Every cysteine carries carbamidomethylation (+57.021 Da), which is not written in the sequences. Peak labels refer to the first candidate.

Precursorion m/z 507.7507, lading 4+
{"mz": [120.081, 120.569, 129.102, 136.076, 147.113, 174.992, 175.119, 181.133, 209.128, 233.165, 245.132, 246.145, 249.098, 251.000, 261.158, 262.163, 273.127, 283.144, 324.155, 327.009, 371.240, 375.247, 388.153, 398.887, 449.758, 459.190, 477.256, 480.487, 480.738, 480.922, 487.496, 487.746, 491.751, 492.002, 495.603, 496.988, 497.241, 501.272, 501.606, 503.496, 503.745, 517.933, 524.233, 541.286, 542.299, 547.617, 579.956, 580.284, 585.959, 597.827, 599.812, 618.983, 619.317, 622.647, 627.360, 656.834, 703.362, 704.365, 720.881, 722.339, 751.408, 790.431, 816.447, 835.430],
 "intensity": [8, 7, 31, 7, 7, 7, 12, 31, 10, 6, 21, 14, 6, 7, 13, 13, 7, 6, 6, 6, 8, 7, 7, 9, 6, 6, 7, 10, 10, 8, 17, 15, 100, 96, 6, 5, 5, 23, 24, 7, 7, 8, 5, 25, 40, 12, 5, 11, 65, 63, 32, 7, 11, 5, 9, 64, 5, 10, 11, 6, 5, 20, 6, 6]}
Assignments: 175.119 = y(1) +R, 371.240 = y(3) +PV, 449.758 = y(7) 2+, 542.299 = y(9) 2+ +AN, 599.812 = y(10) 2+ +D, 656.834 = y(11) 2+ +N, 720.881 = y(12) 2+ +K, 480.922 = y(12) 3+, 547.617 = y(14) 3+ +AE, 585.959 = y(15) 3+ +D, 618.983 = y(16) 3+ +V, 273.127 = b(2) +[Delta:H(2)C(2)]-M[Oxidation]V, 388.153 = b(3) +D, 459.190 = b(4) +A, 209.128 = b(2)-CH4SO, 324.155 = b(3)-CH4SO, 524.233 = b(5)-CH4SO, 245.132 = a(2), 491.751 = p-CH4SO 4+, 503.496 = p-NH3 4+, 492.002 = p-CH4SO 4+ isotope, 503.745 = p-NH3 4+ isotope, 619.317 = y(16) 3+ isotope
Likeliest peptide: [Delta:H(2)C(2)]-M[Oxidation]VDAEKNDANIREEPVR
Certainty: fairly high, 85%
Lower-ranked matches: none found
Mods: an acetaldehyde adduct on the N-terminus and oxidation on M1
Monoisotopic mass: 2026.9742 Da
Mass error: -0.3 ppm
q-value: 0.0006
Protein: Condensin complex subunit 1 (dpy-28, Q9U2M1)
Taxon: Caenorhabditis elegans

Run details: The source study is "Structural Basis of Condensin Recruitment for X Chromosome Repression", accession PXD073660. Sample from Caenorhabditis elegans. Sample conditions: treatment: BS3 cross-linking; dose: 0.5 mM BS3; extract: in-gel trypsin digest of cross-linked bands. For digestion, trypsin was used. Acquisition was done on Orbitrap Ascend.